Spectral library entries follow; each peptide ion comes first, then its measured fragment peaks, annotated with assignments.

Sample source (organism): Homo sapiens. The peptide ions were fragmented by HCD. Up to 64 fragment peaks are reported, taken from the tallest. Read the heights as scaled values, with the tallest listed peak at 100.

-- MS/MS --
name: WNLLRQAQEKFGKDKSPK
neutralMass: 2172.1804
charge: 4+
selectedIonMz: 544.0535
mz | rel. int. | annotation
1081.606 | 7 | 
953.519 | 5 | 
925.531 | 6 | 
906.501 | 20 | y(8)
872.983 | 8 | 
869.010 | 4 | 
858.454 | 6 | 
848.447 | 5 | 
829.463 | 6 | 
824.464 | 8 | 
816.444 | 5 | 
773.366 | 5 | 
767.355 | 6 | 
765.406 | 5 | 
761.418 | 5 | 
759.431 | 21 | y(7)
755.908 | 7 | 
726.395 | 5 | 
676.703 | 7 | 
676.033 | 4 | 
671.027 | 6 | 
663.368 | 49 | y(17)^3 13C
663.038 | 29 | y(17)^3
657.361 | 24 | 
657.036 | 6 | 
637.338 | 6 | y(11)-H2O^2
627.319 | 5 | 
625.360 | 19 | 
625.026 | 7 | y(16)^3
619.351 | 5 | 
614.331 | 6 | 
606.335 | 5 | 
587.984 | 5 | 
587.327 | 13 | y(15)^3
581.665 | 4 | 
576.318 | 5 | 
575.314 | 4 | 
549.970 | 6 | 
540.294 | 16 | parent-NH3^4 13C2
540.046 | 12 | parent-NH3^4 13C
539.794 | 14 | parent-NH3^4
535.793 | 7 | 
535.537 | 8 | 
531.271 | 4 | 
518.298 | 4 | y(9)^2 13C
517.800 | 4 | y(9)^2
516.282 | 4 | 
459.291 | 6 | y(4)
453.757 | 7 | y(8)^2
331.200 | 11 | y(3)
301.128 | 5 | b(2)
284.102 | 23 | b(2)-NH3
269.107 | 16 | 
244.164 | 48 | y(2)
240.133 | 7 | 
229.154 | 7 | 
228.133 | 6 | 
226.154 | 15 | y(2)-H2O
214.097 | 6 | 
200.138 | 5 | 
199.180 | 7 | 
187.086 | 17 | 
170.059 | 100 | 
159.091 | 69 | immonium W
Certainty: 0.99

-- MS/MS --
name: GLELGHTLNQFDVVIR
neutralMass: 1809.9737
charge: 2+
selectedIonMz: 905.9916
mz | rel. int. | annotation
1862.139 | 11 | 
1399.758 | 28 | 
1398.705 | 20 | 
1204.654 | 82 | y(10)
1103.626 | 53 | y(9)
990.533 | 61 | y(8)
897.985 | 12 | 
803.435 | 13 | b(8)-H2O
748.435 | 15 | y(6)
731.332 | 9 | 
690.359 | 12 | b(7)-H2O
671.364 | 11 | y(11)^2
662.356 | 36 | y(11)-H2O^2
607.312 | 15 | b(6)
601.355 | 9 | 
579.319 | 15 | a(6)
515.253 | 11 | 
505.272 | 12 | 
486.339 | 100 | y(4)
387.271 | 17 | y(3)
357.250 | 9 | 
342.440 | 7 | 
300.155 | 11 | b(3)
299.137 | 9 | 
294.001 | 6 | 
288.203 | 9 | y(2)
271.174 | 9 | y(2)-NH3
266.146 | 6 | 
239.114 | 7 | internal-HT
225.122 | 7 | 
195.088 | 7 | internal-GH
175.118 | 34 | y(1)
171.112 | 32 | b(2)
166.968 | 5 | 
143.117 | 41 | a(2)
130.086 | 7 | 
129.102 | 8 | 
129.065 | 5 | 
127.060 | 5 | 
122.071 | 5 | 
120.081 | 9 | immonium F
110.071 | 34 | immonium H
Certainty: 0.99

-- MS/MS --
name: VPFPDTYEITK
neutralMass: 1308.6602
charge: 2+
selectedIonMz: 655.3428
mz | rel. int. | annotation
1113.558 | 19 | y(9)
1053.563 | 7 | 
966.482 | 100 | y(8)
949.444 | 5 | b(8)
934.461 | 5 | 
909.463 | 5 | 
869.431 | 14 | y(7)
839.468 | 32 | 
820.381 | 5 | 
818.424 | 8 | 
754.402 | 13 | y(6)
719.331 | 9 | internal-PDTYEI
606.242 | 9 | internal-PDTYE
605.807 | 13 | y(10)^2
588.235 | 5 | 
557.281 | 14 | y(9)^2
514.303 | 5 | 
490.289 | 6 | y(4)
483.746 | 35 | y(8)^2
474.743 | 6 | y(8)-H2O^2
375.136 | 18 | 
361.247 | 8 | y(3)
344.199 | 15 | b(3)
328.225 | 5 | 
314.136 | 6 | internal-PDT
286.662 | 8 | 
276.067 | 7 | 
260.109 | 7 | 
248.162 | 14 | y(2)
245.130 | 45 | internal-PF
243.081 | 5 | 
242.152 | 5 | 
228.135 | 4 | 
227.177 | 5 | 
217.135 | 79 | internal-PF-CO
217.084 | 5 | internal-DT
216.100 | 4 | 
215.141 | 6 | internal-IT
213.088 | 6 | internal-PD
211.145 | 5 | 
201.124 | 6 | 
199.182 | 11 | 
197.130 | 64 | b(2)
189.089 | 4 | internal-DT-CO
187.109 | 5 | 
185.166 | 5 | 
185.130 | 10 | 
185.093 | 5 | internal-PD-CO
183.150 | 9 | 
175.120 | 11 | 
173.129 | 6 | 
173.093 | 49 | 
169.135 | 46 | a(2)
157.135 | 10 | 
147.114 | 23 | y(1)
136.077 | 12 | immonium Y
133.044 | 8 | 
130.087 | 12 | y(1)-NH3
129.103 | 22 | y(1)-H2O
120.082 | 55 | immonium F
117.103 | 6 | 
110.072 | 5 | 
102.056 | 7 | immonium E
101.072 | 6 | 
Certainty: 0.99

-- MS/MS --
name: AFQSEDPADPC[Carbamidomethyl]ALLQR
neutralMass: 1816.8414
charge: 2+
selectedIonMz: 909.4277
mz | rel. int. | annotation
1471.677 | 17 | y(13)
1392.570 | 22 | 
1384.646 | 10 | y(12)
1306.557 | 10 | 
1305.533 | 20 | 
1283.677 | 3 | 
1266.695 | 4 | 
1255.613 | 21 | y(11)
1218.514 | 9 | 
1173.659 | 8 | 
1140.579 | 71 | y(10)
1105.470 | 4 | 
1104.480 | 8 | 
1043.524 | 4 | y(9)
1039.597 | 5 | 
972.483 | 12 | y(8)
953.445 | 8 | 
952.450 | 5 | 
941.402 | 8 | 
914.501 | 39 | 
900.529 | 89 | 
889.465 | 3 | 
857.462 | 100 | y(7)
815.462 | 3 | 
814.946 | 3 | 
711.350 | 4 | 
678.270 | 5 | b(6)
660.256 | 3 | b(6)-H2O
654.878 | 3 | 
640.309 | 8 | 
600.383 | 5 | y(5)
570.803 | 4 | 
545.234 | 3 | b(5)-H2O
529.342 | 9 | y(4)
509.270 | 9 | 
497.233 | 13 | 
492.247 | 4 | 
479.223 | 5 | 
460.164 | 13 | internal-QSED
454.304 | 5 | 
442.155 | 9 | 
434.201 | 3 | b(4)
429.173 | 4 | 
416.260 | 10 | y(3)
410.201 | 11 | 
382.207 | 22 | 
381.212 | 11 | 
347.168 | 17 | b(3)
303.176 | 5 | y(2)
297.119 | 77 | 
288.203 | 18 | 
284.123 | 4 | internal-DPA
276.134 | 5 | 
242.148 | 4 | 
234.144 | 9 | 
219.112 | 13 | b(2)
216.098 | 9 | 
214.155 | 4 | 
191.117 | 16 | a(2)
186.087 | 4 | 
175.119 | 12 | y(1)
173.128 | 3 | 
147.113 | 10 | 
129.102 | 11 | 
Certainty: 0.99